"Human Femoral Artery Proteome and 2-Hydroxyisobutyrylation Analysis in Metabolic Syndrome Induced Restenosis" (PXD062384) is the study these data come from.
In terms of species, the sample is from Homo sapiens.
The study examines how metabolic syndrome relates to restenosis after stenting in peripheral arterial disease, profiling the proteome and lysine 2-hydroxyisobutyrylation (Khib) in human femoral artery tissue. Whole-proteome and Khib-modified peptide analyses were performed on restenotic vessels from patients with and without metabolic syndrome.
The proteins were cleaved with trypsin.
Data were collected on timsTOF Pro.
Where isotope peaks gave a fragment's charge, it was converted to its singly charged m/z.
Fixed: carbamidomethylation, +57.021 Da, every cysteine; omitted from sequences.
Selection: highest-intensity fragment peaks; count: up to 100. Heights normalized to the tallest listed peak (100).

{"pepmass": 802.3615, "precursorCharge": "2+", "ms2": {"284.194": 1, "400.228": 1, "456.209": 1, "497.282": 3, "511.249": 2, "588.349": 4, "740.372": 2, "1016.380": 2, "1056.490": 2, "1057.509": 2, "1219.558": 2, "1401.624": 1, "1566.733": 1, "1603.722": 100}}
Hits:
  AASGFNAMEDAQTLR, carrying a sodium ion in place of a proton (+21.982 Da) at an undetermined site, probability 40%
Neutral mass: 1602.708 Da
Peak labels:
1603.722,parent
588.349,y5
1016.380,b10
1056.490,y9